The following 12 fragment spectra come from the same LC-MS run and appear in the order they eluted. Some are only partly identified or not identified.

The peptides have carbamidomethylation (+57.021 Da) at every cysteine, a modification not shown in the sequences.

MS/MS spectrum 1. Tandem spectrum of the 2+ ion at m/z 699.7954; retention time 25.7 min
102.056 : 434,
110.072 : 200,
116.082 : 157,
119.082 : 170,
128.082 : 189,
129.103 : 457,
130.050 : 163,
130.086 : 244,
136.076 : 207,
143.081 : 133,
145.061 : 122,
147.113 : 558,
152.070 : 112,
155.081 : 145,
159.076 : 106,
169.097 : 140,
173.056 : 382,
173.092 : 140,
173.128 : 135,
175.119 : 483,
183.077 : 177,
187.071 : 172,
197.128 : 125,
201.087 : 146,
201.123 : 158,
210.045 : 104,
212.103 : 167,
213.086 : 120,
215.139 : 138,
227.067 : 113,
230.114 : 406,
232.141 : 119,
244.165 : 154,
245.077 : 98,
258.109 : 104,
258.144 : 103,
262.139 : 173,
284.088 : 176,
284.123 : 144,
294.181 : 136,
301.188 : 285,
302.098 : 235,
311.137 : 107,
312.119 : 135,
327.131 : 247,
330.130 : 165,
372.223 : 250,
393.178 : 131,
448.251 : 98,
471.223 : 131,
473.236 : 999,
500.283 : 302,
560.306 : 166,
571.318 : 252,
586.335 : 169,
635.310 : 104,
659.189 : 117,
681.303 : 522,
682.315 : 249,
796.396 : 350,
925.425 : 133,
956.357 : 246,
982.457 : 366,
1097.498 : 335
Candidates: {"DGEDGEN(-nh3)GAAGAAGPK": "70%"}
Matched peaks: 147.113 y1 +K; 244.165 y2 +P; 301.188 y3 +G; 372.223 y4 +A; 500.283 y6 +GA; 571.318 y7 +A; 796.396 y10 +N(-nh3)GA; 925.425 y11 +E; 982.457 y12 +G; 1097.498 y13 +D; 173.056 b2 +DG; 302.098 b3 +E; 129.103 y1-H2O; 130.086 y1-NH3; 284.088 b3-H2O; 145.061 a2; 102.056 E immonium

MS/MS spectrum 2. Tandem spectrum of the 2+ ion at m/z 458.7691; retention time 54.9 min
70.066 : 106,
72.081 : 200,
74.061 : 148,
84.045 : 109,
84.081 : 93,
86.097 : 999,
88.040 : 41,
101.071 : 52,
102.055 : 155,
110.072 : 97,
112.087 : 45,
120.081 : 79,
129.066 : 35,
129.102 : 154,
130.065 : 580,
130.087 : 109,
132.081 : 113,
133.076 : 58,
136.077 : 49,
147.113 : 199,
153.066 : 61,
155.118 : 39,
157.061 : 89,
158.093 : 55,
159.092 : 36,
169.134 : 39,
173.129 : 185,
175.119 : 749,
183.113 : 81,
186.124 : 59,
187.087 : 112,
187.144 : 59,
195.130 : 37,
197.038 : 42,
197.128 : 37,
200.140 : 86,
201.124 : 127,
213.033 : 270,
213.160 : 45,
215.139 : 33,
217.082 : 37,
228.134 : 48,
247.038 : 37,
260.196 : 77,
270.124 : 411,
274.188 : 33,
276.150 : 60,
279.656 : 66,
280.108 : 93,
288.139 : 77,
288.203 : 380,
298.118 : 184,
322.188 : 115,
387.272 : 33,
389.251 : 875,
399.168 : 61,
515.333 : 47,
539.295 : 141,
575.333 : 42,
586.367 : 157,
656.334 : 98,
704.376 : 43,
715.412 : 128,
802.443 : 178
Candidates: {"LSEAQLVR isolated at M+1": "99%"}
Matched peaks: 175.119 y1 +R; 274.188 y2 +V; 387.272 y3 +L; 515.333 y4 +Q; 586.367 y5 +A; 715.412 y6 +E; 802.443 y7 +S; 201.124 b2 +LS; 158.093 y1-NH3; 183.113 b2-H2O; 173.129 a2; 72.081 V immonium; 84.045 E-H2O immonium; 86.097 L/I immonium; 101.071 Q immonium; 102.055 E immonium; 112.087 R-NH3 immonium

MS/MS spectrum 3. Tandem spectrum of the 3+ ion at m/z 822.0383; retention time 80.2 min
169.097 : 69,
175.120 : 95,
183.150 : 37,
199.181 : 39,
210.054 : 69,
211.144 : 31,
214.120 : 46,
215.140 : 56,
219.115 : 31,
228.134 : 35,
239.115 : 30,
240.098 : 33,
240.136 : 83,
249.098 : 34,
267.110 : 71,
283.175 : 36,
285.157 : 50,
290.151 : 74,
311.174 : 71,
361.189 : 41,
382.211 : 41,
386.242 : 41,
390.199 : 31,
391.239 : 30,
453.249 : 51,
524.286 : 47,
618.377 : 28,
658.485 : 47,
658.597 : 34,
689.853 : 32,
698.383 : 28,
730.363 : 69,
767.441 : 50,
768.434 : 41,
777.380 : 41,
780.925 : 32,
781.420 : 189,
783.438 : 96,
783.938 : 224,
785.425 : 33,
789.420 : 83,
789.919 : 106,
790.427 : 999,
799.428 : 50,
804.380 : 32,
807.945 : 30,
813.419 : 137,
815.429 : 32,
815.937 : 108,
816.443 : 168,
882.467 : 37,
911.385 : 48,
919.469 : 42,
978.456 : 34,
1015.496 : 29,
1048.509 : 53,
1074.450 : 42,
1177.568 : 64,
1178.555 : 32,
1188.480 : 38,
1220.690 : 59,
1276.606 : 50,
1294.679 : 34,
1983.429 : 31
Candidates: {"HEELTGEDYNVEEEGDRAPFK": "99%"}
Matched peaks: 391.239 y3 +PFK; 618.377 y5 +RA; 790.427 y7 +GD; 919.469 y8 +E; 1048.509 y9 +E; 1177.568 y10 +E; 1276.606 y11 +V; 777.380 y13^2 +YN; 978.456 y17^2; 267.110 b2 +HE; 911.385 b8; 1074.450 b9 +Y; 1188.480 b10 +N; 249.098 b2-H2O; 239.115 a2

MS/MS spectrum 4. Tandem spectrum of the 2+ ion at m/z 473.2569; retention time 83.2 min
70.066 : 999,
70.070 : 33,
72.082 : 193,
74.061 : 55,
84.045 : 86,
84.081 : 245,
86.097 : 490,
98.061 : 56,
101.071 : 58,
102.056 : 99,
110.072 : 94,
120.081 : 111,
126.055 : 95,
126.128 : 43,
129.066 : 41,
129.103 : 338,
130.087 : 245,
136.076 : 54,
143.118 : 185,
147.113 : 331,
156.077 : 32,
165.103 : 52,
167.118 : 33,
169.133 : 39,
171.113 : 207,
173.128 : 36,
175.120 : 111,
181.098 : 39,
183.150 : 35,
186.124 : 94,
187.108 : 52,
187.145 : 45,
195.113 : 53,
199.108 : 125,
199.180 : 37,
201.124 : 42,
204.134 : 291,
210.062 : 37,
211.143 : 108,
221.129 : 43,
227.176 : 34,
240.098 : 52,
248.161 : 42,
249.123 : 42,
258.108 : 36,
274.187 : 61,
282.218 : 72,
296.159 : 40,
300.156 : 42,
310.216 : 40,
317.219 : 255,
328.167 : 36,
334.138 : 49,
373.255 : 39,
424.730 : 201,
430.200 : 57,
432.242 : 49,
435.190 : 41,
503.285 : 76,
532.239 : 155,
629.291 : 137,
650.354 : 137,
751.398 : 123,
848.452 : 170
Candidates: {"PPTFADLGK": "99%"}
Matched peaks: 147.113 y1 +K; 204.134 y2 +G; 317.219 y3 +L; 432.242 y4 +D; 503.285 y5 +A; 650.354 y6 +F; 751.398 y7 +T; 848.452 y8 +P; 424.730 y8^2; 195.113 b2 +PP; 296.159 b3 +T; 629.291 b6 +FAD; 129.103 y1-H2O; 130.087 y1-NH3; 186.124 y2-H2O; 187.108 y2-NH3; 167.118 a2; 143.118 LG-CO internal; 171.113 LG internal; 181.098 PT-H2O internal; 199.108 PT internal; 221.129 TF-CO internal; 249.123 TF internal; 300.156 ADL internal; 334.138 FAD internal; 435.190 TFAD internal; 532.239 PTFAD internal; 70.066 P immonium; 74.061 T immonium; 84.081 K-NH3 immonium; 86.097 L/I immonium; 120.081 F immonium

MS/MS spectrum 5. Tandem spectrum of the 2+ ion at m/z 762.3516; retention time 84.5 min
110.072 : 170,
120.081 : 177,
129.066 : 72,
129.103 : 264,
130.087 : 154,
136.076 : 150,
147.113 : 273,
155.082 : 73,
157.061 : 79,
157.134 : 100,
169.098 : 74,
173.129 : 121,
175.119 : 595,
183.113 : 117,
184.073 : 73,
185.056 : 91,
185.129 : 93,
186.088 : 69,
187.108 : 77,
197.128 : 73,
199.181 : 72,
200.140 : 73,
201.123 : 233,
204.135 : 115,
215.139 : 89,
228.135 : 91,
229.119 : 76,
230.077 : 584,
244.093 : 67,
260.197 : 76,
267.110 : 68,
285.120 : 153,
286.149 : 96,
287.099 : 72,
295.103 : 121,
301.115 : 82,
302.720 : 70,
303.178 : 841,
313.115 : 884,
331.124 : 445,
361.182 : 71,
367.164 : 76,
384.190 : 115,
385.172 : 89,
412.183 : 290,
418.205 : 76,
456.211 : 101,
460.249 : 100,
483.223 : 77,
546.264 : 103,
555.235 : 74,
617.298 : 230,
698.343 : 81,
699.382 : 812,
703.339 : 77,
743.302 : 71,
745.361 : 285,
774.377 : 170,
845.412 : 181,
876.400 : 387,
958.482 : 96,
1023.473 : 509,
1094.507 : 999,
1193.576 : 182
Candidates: {"N(deam)NTVAFMQAQDQR": "50%", "NN(deam)TVAFMQAQDQR": "50%"}
Same sequence; the site is what is uncertain.
Matched peaks, taking the likeliest candidate: 175.119 y1 +R; 303.178 y2 +Q; 418.205 y3 +D; 546.264 y4 +Q; 617.298 y5 +A; 745.361 y6 +Q; 876.400 y7 +M; 1023.473 y8 +F; 1094.507 y9 +A; 1193.576 y10 +V; 230.077 b2 +N(deam)N; 331.124 b3 +T; 286.149 y2-NH3; 313.115 b3-H2O; 412.183 b4-H2O; 483.223 b5-H2O; 173.129 TV-CO internal; 183.113 TV-H2O internal; 201.123 TV internal; 244.093 QD internal; 120.081 F immonium

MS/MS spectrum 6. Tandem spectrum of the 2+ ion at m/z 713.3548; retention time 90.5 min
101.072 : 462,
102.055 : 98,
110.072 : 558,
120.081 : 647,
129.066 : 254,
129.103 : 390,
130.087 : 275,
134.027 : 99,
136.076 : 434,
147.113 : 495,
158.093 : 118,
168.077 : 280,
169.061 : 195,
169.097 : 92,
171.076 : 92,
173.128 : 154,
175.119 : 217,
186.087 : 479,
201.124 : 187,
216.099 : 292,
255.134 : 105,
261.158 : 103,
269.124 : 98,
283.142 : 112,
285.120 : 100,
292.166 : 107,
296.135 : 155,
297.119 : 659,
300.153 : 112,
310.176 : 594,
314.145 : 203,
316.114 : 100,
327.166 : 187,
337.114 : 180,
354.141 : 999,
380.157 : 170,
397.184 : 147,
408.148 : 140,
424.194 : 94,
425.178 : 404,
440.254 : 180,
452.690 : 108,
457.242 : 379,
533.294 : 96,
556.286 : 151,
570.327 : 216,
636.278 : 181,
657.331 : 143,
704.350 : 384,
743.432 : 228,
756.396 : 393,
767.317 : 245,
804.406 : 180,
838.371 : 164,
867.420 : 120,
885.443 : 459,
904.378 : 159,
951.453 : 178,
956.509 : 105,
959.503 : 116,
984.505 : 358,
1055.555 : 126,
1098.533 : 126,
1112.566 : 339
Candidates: {"TNSYDTPLGTLDK isolated at M+1": "75%"}
Matched peaks: 147.113 y1 +K; 533.294 y5; 743.432 y7 +PL; 959.503 y9 +DT; 216.099 b2 +TN; 129.103 y1-H2O; 130.087 y1-NH3; 285.120 b3-H2O; 136.076 Y immonium

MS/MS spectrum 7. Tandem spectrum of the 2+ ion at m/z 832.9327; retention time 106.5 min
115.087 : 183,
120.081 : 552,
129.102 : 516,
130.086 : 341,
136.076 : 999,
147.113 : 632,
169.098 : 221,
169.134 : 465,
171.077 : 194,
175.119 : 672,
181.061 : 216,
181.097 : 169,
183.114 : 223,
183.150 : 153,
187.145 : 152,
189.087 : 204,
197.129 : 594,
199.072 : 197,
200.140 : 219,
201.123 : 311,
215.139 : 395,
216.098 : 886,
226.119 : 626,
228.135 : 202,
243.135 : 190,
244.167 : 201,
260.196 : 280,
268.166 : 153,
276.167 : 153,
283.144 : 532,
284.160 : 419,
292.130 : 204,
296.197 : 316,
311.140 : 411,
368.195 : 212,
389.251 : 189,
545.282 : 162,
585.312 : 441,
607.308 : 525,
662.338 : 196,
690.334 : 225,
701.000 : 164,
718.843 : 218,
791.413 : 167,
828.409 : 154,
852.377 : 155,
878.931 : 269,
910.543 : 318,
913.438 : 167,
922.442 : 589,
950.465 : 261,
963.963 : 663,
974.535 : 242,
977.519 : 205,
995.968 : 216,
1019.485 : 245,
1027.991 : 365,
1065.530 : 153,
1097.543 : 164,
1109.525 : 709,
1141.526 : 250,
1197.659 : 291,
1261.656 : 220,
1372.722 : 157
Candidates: {"FYLEHPSAM(ox)LAQLK isolated at M+1": "65%"}
Matched peaks: 147.113 y1 +K; 260.196 y2 +L; 974.535 y9; 311.140 b2 +FY; 129.102 y1-H2O; 130.086 y1-NH3; 910.543 y9-CH4SO; 283.144 a2; 120.081 F immonium; 136.076 Y immonium

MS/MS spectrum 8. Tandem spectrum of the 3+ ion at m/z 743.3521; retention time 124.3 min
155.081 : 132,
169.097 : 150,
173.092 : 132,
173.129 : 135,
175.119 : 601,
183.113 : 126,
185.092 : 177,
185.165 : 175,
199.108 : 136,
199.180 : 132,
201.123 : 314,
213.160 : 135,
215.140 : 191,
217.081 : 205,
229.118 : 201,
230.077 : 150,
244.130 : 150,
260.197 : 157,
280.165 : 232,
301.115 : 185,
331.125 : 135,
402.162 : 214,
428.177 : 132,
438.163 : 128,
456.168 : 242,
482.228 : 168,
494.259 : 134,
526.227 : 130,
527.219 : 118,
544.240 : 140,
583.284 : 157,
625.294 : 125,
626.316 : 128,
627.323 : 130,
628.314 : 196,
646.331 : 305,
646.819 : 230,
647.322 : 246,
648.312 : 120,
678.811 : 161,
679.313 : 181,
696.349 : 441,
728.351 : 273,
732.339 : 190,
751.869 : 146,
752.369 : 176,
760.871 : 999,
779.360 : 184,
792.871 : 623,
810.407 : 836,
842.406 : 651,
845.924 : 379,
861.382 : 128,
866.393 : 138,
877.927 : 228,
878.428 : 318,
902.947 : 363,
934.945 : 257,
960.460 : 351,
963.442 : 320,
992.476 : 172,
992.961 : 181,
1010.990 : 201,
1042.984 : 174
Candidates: {"AATDNAVEVTM(ox)AYLDEARDR isolated at M+1": "99%"}
Matched peaks: 175.119 y1 +R; 646.331 y5; 678.811 y11^2; 728.351 y12^2 +V; 792.871 y13^2 +E; 842.406 y14^2 +V; 877.927 y15^2 +A; 934.945 y16^2 +N; 1042.984 y18^2 +TD; 244.130 b3 +AAT; 544.240 b6 +DNA; 628.314 y5-H2O; 646.819 y11-CH4SO^2; 696.349 y12-CH4SO^2; 760.871 y13-CH4SO^2; 810.407 y14-CH4SO^2; 845.924 y15-CH4SO^2; 902.947 y16-CH4SO^2; 1010.990 y18-CH4SO^2; 456.168 b5-NH3; 526.227 b6-H2O; 527.219 b6-NH3; 625.294 b7-H2O; 960.460 b18-H2O^2; 301.115 DNA internal; 331.125 TDN internal; 402.162 ATDN internal; 647.322 y11-CH4SO^2 iso1; 679.313 y11^2 iso1; 878.428 y15^2 iso1

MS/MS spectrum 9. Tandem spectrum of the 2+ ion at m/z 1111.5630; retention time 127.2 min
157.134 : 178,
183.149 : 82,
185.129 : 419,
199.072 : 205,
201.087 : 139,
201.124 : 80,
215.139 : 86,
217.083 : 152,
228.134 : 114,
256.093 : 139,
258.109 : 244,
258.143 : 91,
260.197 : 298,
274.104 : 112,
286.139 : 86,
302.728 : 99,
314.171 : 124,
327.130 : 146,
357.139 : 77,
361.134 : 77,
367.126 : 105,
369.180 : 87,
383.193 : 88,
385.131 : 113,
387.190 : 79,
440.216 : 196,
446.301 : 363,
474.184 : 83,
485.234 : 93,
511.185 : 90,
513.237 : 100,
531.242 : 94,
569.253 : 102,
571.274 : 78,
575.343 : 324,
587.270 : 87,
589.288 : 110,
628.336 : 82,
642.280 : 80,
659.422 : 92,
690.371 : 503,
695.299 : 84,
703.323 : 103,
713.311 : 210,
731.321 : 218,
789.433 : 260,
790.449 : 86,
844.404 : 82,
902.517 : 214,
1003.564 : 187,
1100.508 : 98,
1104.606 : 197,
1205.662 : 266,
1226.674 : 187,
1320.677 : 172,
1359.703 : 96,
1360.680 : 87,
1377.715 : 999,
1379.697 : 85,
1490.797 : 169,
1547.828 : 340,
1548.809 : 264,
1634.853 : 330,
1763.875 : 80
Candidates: {"IAEGSESGIGDTTTLVDESVIK isolated at M+1": "99%"}
Matched peaks: 260.197 y2 +IK; 446.301 y4 +SV; 575.343 y5 +E; 690.371 y6 +D; 789.433 y7 +V; 902.517 y8 +L; 1003.564 y9 +T; 1104.606 y10 +T; 1205.662 y11 +T; 1320.677 y12 +D; 1377.715 y13 +G; 1490.797 y14 +I; 1547.828 y15 +G; 1634.853 y16 +S; 1763.875 y17 +E; 185.129 b2 +IA; 314.171 b3 +E; 587.270 b6 +GSE; 731.321 b8 +SG; 844.404 b9 +I; 1359.703 y13-H2O; 1360.680 y13-NH3; 440.216 b5-H2O; 569.253 b6-H2O; 713.311 b8-H2O; 157.134 a2; 703.323 a8; 199.072 SE-H2O internal; 201.087 AE internal; 215.139 TL internal; 217.083 SE internal; 228.134 GIG internal; 256.093 EGS-H2O internal; 258.109 AEG internal; 258.143 SGI internal; 274.104 EGS internal; 286.139 IGD internal; 361.134 GSES internal; 387.190 ESGI internal

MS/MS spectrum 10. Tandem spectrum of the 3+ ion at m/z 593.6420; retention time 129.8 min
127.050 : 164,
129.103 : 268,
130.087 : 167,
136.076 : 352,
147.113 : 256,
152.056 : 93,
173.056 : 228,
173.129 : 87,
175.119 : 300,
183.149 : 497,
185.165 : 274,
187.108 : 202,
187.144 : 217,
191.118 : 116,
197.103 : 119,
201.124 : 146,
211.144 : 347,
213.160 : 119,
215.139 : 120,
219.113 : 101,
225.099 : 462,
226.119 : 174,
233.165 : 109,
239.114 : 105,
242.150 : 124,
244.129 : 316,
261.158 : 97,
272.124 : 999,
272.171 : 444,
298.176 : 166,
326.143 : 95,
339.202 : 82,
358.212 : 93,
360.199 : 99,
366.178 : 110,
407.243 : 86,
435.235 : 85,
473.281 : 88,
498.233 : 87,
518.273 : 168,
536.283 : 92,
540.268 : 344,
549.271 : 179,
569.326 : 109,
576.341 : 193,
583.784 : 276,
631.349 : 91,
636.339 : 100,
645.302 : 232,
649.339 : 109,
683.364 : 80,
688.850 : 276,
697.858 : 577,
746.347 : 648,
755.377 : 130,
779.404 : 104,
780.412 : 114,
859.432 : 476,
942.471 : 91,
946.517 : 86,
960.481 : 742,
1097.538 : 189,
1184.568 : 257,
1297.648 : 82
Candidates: {"GDVLPLSHTITFD(-h2o)EPR": "55%", "GDVLPLSHTITFDE(-h2o)PR": "35%"}
Same sequence; the site is what is uncertain.
Matched peaks, taking the likeliest candidate: 175.119 y1 +R; 272.171 y2 +P; 498.233 y4 +D(-h2o)E; 645.302 y5 +F; 746.347 y6 +T; 859.432 y7 +I; 960.481 y8 +T; 1097.538 y9 +H; 549.271 y9^2; 1184.568 y10 +S; 1297.648 y11 +L; 649.339 y11^2; 697.858 y12^2 +P; 173.056 b2 +GD; 272.124 b3 +V; 942.471 y8-H2O; 540.268 y9-H2O^2; 583.784 y10-H2O^2; 688.850 y12-H2O^2; 244.129 a3; 173.129 LS-CO internal; 183.149 LP-CO internal; 185.165 VL-CO internal; 187.144 TI-CO internal; 197.103 SH-CO internal; 201.124 LS internal; 211.144 LP internal; 213.160 VL internal; 215.139 TI internal; 225.099 SH internal; 239.114 HT internal; 298.176 PLS internal; 435.235 PLSH internal; 536.283 PLSHT internal

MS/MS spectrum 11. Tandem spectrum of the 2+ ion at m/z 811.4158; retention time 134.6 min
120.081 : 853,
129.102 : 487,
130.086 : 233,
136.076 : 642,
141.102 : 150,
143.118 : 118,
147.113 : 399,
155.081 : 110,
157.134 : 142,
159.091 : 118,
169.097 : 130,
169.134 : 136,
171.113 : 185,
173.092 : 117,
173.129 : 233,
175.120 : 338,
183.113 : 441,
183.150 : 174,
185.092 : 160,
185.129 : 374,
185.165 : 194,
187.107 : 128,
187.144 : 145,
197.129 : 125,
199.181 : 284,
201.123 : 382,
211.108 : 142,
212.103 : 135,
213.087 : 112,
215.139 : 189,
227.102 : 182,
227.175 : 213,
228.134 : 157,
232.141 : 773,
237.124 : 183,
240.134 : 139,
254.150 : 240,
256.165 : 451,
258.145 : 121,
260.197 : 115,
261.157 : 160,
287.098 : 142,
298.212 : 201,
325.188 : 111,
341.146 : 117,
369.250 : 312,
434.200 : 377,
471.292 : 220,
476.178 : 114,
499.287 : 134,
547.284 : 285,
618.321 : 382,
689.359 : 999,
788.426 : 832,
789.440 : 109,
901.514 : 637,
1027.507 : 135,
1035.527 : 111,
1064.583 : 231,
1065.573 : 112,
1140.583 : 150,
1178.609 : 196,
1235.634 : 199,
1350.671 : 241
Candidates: {"LSAN(deam)GNYLVAAISDGR": "99%"}
Matched peaks: 175.120 y1 +R; 232.141 y2 +G; 434.200 y4 +SD; 547.284 y5 +I; 618.321 y6 +A; 689.359 y7 +A; 788.426 y8 +V; 901.514 y9 +L; 1064.583 y10 +Y; 1178.609 y11 +N; 1235.634 y12 +G; 1350.671 y13 +N(deam); 201.123 b2 +LS; 183.113 b2-H2O; 254.150 b3-H2O; 173.129 a2; 143.118 VA-CO internal; 157.134 AI-CO internal; 171.113 VA internal; 185.129 AI internal; 256.165 AAI internal; 287.098 N(deam)GN internal; 136.076 Y immonium

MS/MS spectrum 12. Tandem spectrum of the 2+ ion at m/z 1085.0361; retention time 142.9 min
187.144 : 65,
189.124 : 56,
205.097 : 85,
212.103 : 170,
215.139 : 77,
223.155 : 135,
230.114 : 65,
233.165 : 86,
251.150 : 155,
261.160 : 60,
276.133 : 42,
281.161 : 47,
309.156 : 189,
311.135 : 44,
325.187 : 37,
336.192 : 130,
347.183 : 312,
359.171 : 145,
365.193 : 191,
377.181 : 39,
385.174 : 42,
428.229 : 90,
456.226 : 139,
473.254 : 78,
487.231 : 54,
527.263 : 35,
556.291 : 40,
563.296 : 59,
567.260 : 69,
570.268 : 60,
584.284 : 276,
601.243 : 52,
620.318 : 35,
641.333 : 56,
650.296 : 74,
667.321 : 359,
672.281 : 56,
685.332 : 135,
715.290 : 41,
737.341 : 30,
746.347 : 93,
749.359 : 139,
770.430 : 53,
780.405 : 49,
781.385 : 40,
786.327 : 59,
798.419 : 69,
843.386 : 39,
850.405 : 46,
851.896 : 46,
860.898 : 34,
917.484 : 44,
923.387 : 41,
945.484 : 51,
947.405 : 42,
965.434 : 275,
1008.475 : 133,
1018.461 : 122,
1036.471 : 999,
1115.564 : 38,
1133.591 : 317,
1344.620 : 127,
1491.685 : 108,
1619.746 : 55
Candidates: {"HINPTGETDAPPNFQTLFGI": "99%"}
Matched peaks: 189.124 y2 +GI; 336.192 y3 +F; 1133.591 y10; 251.150 b2 +HI; 365.193 b3 +N; 563.296 b5 +PT; 620.318 b6 +G; 749.359 b7 +E; 850.405 b8 +T; 965.434 b9 +D; 1036.471 b10 +A; 567.260 b11^2 +P; 1344.620 b13 +PN; 1491.685 b14 +F; 746.347 b14^2; 1619.746 b15 +Q; 860.898 b16^2 +T; 347.183 b3-H2O; 1018.461 b10-H2O; 737.341 b14-H2O^2; 851.896 b16-H2O^2; 223.155 a2; 1008.475 a10; 187.144 TL-CO internal; 205.097 FG internal; 212.103 NP internal; 215.139 TL internal; 230.114 QT internal; 233.165 LF-CO internal; 261.160 LF internal; 276.133 FQ internal; 309.156 PPN internal; 325.187 INP internal; 359.171 PNF internal; 377.181 FQT internal; 385.174 PTGE internal; 456.226 PPNF internal; 487.231 PNFQ internal; 584.284 PPNFQ internal; 601.243 PTGETD internal; 685.332 PPNFQT internal

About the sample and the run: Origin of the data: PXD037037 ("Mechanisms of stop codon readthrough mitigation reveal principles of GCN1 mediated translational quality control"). Organisms in this study: Caenorhabditis elegans and Homo sapiens. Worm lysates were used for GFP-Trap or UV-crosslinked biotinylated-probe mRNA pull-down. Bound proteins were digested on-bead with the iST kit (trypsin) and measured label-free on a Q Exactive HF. The protein sample was treated with trypsin for digestion. Instrument used: Q Exactive HF. Fragmentation used: HCD.